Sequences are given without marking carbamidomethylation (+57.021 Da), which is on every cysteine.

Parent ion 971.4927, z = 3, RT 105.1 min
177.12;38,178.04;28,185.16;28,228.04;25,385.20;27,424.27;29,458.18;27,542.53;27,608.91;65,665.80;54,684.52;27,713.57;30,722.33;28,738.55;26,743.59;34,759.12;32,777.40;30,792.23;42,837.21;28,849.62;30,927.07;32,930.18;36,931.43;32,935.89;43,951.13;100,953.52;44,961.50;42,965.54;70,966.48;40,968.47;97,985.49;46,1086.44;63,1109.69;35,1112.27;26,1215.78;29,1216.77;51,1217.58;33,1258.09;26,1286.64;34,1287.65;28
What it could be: no reliable match

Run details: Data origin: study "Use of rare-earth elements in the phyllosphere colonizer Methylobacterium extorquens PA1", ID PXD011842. Sample: Methylorubrum extorquens PA1. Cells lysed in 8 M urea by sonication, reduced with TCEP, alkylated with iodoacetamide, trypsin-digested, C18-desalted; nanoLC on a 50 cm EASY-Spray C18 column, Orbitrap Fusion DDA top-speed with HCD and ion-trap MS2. Conditions of this sample: strain: PA1; material: bacterial cells. Digestion was done with trypsin. Fragmentation: HCD; instrument: Orbitrap Fusion. Fragment masses are of low resolution, good to about 0.5 m/z.